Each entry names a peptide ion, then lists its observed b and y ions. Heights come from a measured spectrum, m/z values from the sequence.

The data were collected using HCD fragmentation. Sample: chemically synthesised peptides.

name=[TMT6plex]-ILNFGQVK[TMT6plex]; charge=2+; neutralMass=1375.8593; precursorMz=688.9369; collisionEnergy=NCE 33
343.254 1000 "b1+"
376.276 720 "y1+"
456.338 610 "b2+"
475.344 330 "y2+"
570.381 540 "b3+"
603.403 110 "y3+"
660.424 970 "y4+"
717.450 320 "b4+"
774.471 140 "b5+"
807.493 410 "y5+"
902.530 410 "b6+"
921.536 610 "y6+"
1001.598 340 "b7+"
1034.620 970 "y7+"

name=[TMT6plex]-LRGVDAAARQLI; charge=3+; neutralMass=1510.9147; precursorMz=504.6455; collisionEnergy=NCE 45
132.102 130 "y1+"
245.186 50 "y2+"
250.181 190 "b2++"
278.692 120 "b3++"
343.254 140 "b1+"
373.245 10 "y3+"
385.740 1000 "b5++"
421.258 250 "b6++"
456.777 480 "b7++"
492.295 280 "b8++"
499.355 10 "b2+"
529.346 40 "y4+"
570.346 170 "b9++"
600.383 110 "y5+"
655.445 30 "b4+"
671.420 130 "y6+"
742.457 290 "y7+"
770.472 80 "b5+"
841.509 30 "b6+"
857.484 90 "y8+"
912.546 40 "b7+"
983.584 40 "b8+"
1013.574 50 "y10+"

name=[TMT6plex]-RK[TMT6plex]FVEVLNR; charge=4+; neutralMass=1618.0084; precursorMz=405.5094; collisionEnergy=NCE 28
175.119 400 "y1+"
193.639 30 "b1++"
201.627 40 "y3++"
248.515 70 "b2+++"
251.161 30 "y4++"
289.162 320 "y2+"
297.537 110 "b3+++"
330.560 90 "b4+++"
373.574 1000 "b5+++"
402.246 930 "y3+"
406.597 560 "b6+++"
444.292 500 "b7+++"
445.802 30 "b3++"
482.306 540 "b8+++"
501.314 700 "y4+"
559.858 430 "b5++"
609.392 370 "b6++"
617.379 50 "y8++"
630.357 390 "y5+"
665.934 170 "b7++"
729.425 70 "y6+"
876.494 80 "y7+"

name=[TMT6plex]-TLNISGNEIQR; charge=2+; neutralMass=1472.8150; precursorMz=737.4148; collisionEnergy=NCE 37
175.119 880 "y1+"
303.178 150 "y2+"
331.218 820 "b1+"
416.262 460 "y3+"
444.302 420 "b2+"
545.304 80 "y4+"
558.345 1000 "b3+"
659.347 50 "y5+"
671.429 600 "b4+"
716.369 250 "y6+"
758.461 320 "b5+"
803.401 720 "y7+"
815.482 250 "b6+"
916.485 320 "y8+"
929.525 390 "b7+"
1030.528 810 "y9+"
1058.568 940 "b8+"
1143.612 690 "y10+"
1171.652 300 "b9+"
1299.711 310 "b10+"

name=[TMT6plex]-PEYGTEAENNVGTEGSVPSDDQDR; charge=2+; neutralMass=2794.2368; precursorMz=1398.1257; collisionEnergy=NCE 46
175.119 1000 "y1+"
290.146 90 "y2+"
327.223 40 "b1+"
418.204 830 "y3+"
456.266 860 "b2+"
533.231 460 "y4+"
619.329 220 "b3+"
648.258 40 "y5+"
676.350 190 "b4+"
777.398 140 "b5+"
832.343 140 "y7+"
906.441 300 "b6+"
977.478 90 "b7+"
1075.465 60 "y10+"
1106.520 50 "b8+"

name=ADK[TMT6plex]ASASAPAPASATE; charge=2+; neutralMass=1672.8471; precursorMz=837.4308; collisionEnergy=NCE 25
249.108 120 "y2+"
407.177 30 "y4+"
514.782 40 "b9++"
550.301 80 "b10++"
575.267 1000 "y6+"
598.827 50 "b11++"
615.366 60 "b4+"
634.346 220 "b12++"
677.862 210 "b13++"
713.380 310 "b14++"
743.357 540 "y8+"
763.904 300 "b15++"
773.435 110 "b6+"
814.394 80 "y9+"
860.468 150 "b7+"
931.505 650 "b8+"
1099.594 870 "b10+"
1267.684 80 "b12+"

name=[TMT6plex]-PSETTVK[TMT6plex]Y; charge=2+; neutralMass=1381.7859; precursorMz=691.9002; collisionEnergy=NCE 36
182.081 250 "y1+"
414.255 290 "b2+"
539.339 1000 "y2+"
543.298 820 "b3+"
601.363 760 "b7++"
638.407 390 "y3+"
644.345 540 "b4+"
739.455 390 "y4+"
745.393 970 "b5+"
840.503 680 "y5+"
844.461 930 "b6+"
969.545 260 "y6+"
1056.578 430 "y7+"

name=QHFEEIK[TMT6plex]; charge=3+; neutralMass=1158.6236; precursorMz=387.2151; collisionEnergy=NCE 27
245.184 20 "y2++"
266.125 70 "b2+"
376.276 1000 "y1+"
413.193 40 "b3+"
489.360 160 "y2+"
542.236 30 "b4+"
618.402 20 "y3+"
671.278 90 "b5+"

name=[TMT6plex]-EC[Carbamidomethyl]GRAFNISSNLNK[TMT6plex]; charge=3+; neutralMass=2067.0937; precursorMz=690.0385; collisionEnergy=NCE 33
376.276 500 "y1+"
490.319 1000 "y2+"
733.356 500 "b11++"
891.510 500 "y6+"

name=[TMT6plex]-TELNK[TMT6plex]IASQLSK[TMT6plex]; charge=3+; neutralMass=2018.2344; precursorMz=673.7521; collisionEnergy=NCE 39
331.218 368 "b1+"
376.276 553 "y1+"
460.260 553 "b2+"
463.308 869 "y2+"
522.826 1000 "b5++"
573.345 263 "b3+"
576.392 579 "y3+"
579.368 869 "b6++"
614.887 658 "b7++"
658.403 368 "b8++"
666.934 290 "y8++"
687.387 237 "b4+"
704.450 342 "y4+"
722.432 500 "b9++"
723.956 184 "y9++"
778.974 237 "b10++"
780.498 184 "y10++"
791.482 553 "y5+"
822.490 132 "b11++"
845.019 158 "y11++"
862.520 631 "y6+"
975.604 184 "y7+"
1044.645 53 "b5+"
1157.729 53 "b6+"
1228.767 26 "b7+"